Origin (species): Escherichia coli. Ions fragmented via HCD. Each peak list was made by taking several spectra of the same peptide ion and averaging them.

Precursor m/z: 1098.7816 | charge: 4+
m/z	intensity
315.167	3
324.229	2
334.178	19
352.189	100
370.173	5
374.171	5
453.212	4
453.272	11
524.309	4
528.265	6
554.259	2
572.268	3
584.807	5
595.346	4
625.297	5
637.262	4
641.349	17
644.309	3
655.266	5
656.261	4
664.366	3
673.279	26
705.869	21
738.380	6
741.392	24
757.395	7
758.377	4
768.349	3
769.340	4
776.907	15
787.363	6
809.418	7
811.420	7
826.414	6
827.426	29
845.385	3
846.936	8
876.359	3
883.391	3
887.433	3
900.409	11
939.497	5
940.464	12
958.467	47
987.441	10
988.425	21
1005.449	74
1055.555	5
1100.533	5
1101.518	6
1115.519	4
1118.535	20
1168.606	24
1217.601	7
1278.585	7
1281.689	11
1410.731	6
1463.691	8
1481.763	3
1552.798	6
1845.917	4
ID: LGEGSGAALAMPIIEAAC[Carbamidomethyl]AIYNN[Deamidated]MGELAASNIVLPGNTTSDLNS
Est. probability: 30%
Other possibilities: LGEGSGAALAMPIIEAAC[Carbamidomethyl]AIYN[Deamidated]NMGELAASNIVLPGNTTSDLNS [30%]; LGEGSGAALAMPIIEAAC[Carbamidomethyl]AIYNNMGELAASN[Deamidated]IVLPGNTTSDLNS [30%]
The fragments leave the site open.
Source protein: Nicotinate-nucleotide--dimethylbenzimidazole phosphoribosyltransferase (cobT, P36562)
Annotated peaks (first sequence): 315.167 = y3-H2O, 324.229 = internal PII, 370.173 = internal PGNT, 374.171 = internal GNTT, 453.272 = internal PIIE, 524.309 = internal PIIEA, 554.259 = b7-H2O, 572.268 = b7, 595.346 = internal PIIEAA, 625.297 = b8-H2O, 738.380 = b9-H2O, 809.418 = b10-H2O, 827.426 = b10, 940.464 = b11-H2O, 958.467 = b11, 987.441 = y10-H2O, 988.425 = y10-NH3, 1005.449 = y10, 1118.535 = y11, 1168.606 = b13, 1217.601 = y12, 1281.689 = b14, 1410.731 = b15, 1481.763 = b16, 1552.798 = b17